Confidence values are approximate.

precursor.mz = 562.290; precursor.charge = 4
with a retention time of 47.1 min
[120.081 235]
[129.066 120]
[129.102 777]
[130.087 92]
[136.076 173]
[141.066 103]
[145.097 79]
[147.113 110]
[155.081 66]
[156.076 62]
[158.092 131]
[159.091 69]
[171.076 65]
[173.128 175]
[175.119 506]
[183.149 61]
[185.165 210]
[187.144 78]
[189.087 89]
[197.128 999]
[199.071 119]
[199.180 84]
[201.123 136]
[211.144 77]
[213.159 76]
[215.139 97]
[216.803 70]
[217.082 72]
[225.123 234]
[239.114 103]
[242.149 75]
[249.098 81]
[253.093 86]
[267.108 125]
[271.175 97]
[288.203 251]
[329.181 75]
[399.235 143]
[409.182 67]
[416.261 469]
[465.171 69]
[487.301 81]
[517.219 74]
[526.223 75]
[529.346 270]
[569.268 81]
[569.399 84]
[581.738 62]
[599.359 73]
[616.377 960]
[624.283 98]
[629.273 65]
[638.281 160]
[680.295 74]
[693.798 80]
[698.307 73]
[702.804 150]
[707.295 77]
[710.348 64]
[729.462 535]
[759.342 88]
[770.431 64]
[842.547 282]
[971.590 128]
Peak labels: 175.119 is y1 +R; 288.203 is y2 +I; 416.261 is y3 +Q; 529.346 is y4 +L; 616.377 is y5 +S; 729.462 is y6 +L; 842.547 is y7 +L; 971.590 is y8 +E; 770.431 is y13(2+); 225.123 is b2 +(pyro)-QL; 707.295 is b6; 638.281 is b11(2+); 702.804 is b12(2+) +E; 759.342 is b13(2+) +L; 158.092 is y1-17; 271.175 is y2-17; 399.235 is y3-17; 599.359 is y5-17; 629.273 is b11-18(2+); 693.798 is b12-18(2+); 197.128 is a2; 171.076 is TS-18 internal; 173.128 is LS-28 internal; 189.087 is TS internal; 199.071 is ES-18 internal; 201.123 is LS internal; 217.082 is ES internal; 239.114 is HT internal; 242.149 is LQ internal; 249.098 is EH-18 internal; 253.093 is DH internal; 267.108 is EH internal; 329.181 is SLQ internal
Top candidate: (pyro)-QLESEHTSKDHELLSLQIR (0.99)
Elemental formula: C96H156N28O34
Theoretical neutral mass: 2245.1339 Da
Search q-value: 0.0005
Measured neutral mass: 2245.131 Da
Residues the ladder does not order: Q1-L2, E3-H6, T7-H11

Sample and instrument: Protein digestion was performed with trypsin. The mass spectrometer used was Q Exactive, with HCD as the fragmentation method.